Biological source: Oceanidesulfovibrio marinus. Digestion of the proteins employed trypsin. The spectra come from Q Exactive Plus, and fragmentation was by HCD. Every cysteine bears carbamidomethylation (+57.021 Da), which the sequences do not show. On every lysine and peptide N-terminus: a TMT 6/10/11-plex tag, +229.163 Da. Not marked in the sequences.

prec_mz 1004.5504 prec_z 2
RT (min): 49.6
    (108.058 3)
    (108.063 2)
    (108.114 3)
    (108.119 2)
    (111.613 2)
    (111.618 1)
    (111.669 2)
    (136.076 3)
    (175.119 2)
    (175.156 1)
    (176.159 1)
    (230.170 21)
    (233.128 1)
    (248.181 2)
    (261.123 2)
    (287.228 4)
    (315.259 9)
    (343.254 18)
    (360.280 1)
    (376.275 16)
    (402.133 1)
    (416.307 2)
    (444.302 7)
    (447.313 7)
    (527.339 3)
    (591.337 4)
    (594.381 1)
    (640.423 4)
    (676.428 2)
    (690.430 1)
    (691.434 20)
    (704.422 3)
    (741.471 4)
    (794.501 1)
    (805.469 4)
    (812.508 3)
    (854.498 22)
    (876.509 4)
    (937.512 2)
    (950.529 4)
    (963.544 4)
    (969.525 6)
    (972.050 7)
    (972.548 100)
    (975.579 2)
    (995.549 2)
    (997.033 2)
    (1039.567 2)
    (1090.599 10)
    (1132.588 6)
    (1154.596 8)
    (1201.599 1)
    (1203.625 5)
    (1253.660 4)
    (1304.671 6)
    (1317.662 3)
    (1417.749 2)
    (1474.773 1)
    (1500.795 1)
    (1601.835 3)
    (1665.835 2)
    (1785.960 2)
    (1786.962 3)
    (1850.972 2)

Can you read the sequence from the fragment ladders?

The precursor appears at m/z 1004.5504 with charge 2+; its neutral mass is 2007.086 Da.

y fragments, read from the C-terminus, starting with one water and one proton (19.018):
y1 376.275: +357.257 = K(+229.16)
y2 447.313: +71.038 = A
y3 594.381: +147.068 = F
y4 691.434: +97.053 = P
y5 854.498: +163.064 = Y
y6 969.525: +115.027 = D
y7 1132.588: +163.063 = Y
y8 1203.625: +71.037 = A
y9 1304.671: +101.046 = T
y10 1417.749: +113.078 = L/I
y12 1665.835: +248.086 = tentatively M(+15.99) + T, order unknown
Mass difference, last y ion to MH+: 342.26 = L/I with the terminal +229.16

b ladder as read from the N-terminus, with a proton (1.007) as the base:
b1 343.254: +342.247 = L/I with the terminal +229.16
b2 444.302: +101.048 = T
b3 591.337: +147.035 = M(+15.99)
b4 704.422: +113.085 = L/I
b5 805.469: +101.047 = T
b6 876.509: +71.040 = A
b7 1039.567: +163.058 = Y
b8 1154.596: +115.029 = D
b9 1317.662: +163.066 = Y

The matched peptide is ITM[Oxidation]LTAYDYPFAK, calculated mass 2007.079 Da. The ladders do not distinguish L from I.

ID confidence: 99%
Assigned peaks: imm Y (136.076), cleaved tag (230.170), internal YP-28 (233.128), internal YP (261.123), a1 (315.259), b1 (343.254), y1 (376.275), a2 (416.307), b2 (444.302), y2 (447.313), b3-64 (527.339), b3 (591.337), y3 (594.381), b4-64 (640.423), a4 (676.428), y4 (691.434), b4 (704.422), b5-64 (741.471), b5 (805.469), b6-64 (812.508), y5 (854.498), b6 (876.509), y6 (969.525), prec-64^2 (972.548), prec-18^2 (995.549), b7 (1039.567), b8-64 (1090.599), y7 (1132.588), b8 (1154.596), y8 (1203.625), b9-64 (1253.660), y9 (1304.671), b9 (1317.662), y10 (1417.749), y11-64 (1500.795), y12-64 (1601.835), y12 (1665.835)